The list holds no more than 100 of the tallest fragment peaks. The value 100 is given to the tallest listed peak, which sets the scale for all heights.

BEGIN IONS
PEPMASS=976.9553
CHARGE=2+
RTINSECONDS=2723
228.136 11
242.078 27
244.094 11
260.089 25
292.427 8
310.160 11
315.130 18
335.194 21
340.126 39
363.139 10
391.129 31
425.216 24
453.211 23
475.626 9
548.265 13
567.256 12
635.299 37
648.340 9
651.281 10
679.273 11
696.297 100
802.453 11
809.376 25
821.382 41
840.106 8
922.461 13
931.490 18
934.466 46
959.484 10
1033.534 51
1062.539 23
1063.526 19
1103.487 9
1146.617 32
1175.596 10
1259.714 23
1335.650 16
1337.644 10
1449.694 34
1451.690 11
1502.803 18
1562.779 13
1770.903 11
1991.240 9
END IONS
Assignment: DSGMINC[+57.0215]LMEK[+226.0776]LTSK (confidence 90%)
Modifications: carbamidomethylation on C7 and biotinylation on K11; Elemental formula: C80H137N21O27S4; Matched intensity: 24%; Observed mass: 1951.896 Da
Fragment assignments:
mz,ion
242.078,b3-H2O
260.089,b3
335.194,y3
391.129,b4
802.453,y5
931.490,y6
1062.539,y7
1335.650,y9
1449.694,y10
1562.779,y11

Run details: Conditions of this sample: organism: Plasmodium falciparum; strain: NF54; extract: streptavidin pull-down of biotinylated proteins; method: nanoLC-MS/MS Orbitrap Exploris 480 DDA positive mode. Peptides were generated by digestion with trypsin. Fragmented by HCD.